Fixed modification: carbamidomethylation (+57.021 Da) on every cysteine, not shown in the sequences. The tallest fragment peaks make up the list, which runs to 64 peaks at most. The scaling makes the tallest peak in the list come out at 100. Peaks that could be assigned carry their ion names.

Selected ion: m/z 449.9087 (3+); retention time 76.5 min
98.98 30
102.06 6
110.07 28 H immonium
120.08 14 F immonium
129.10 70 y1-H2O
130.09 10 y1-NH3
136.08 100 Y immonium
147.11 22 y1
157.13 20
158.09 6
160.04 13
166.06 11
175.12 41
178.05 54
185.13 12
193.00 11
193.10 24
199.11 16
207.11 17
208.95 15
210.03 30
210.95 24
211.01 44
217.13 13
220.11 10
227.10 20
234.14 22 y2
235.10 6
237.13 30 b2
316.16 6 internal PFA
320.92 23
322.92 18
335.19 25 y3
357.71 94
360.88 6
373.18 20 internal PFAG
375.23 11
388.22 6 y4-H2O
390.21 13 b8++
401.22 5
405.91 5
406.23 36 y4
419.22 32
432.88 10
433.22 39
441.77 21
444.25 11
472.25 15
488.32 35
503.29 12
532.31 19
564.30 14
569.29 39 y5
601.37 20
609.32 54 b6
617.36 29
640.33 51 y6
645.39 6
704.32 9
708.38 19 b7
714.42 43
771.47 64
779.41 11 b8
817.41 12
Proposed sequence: VHPFAGVAYATSK (confident)
Modified residues: none | Elemental formula: C63H94N16O17 | Theoretical neutral mass: 1346.6983 Da | Intensity explained: 37% | Backbone bonds with an ion: 8 of 12 | Precursor neutral mass: 1346.704 Da | Stretches of unproven order: V1-H2, P3-G6

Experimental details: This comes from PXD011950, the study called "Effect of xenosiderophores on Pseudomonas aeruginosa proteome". Sample: Pseudomonas aeruginosa PAO1. Recorded for this sample: strain: PAO1; material: cell lysate; medium: iron-starvation medium. Protein cleavage by trypsin. Source instrument: Q Exactive.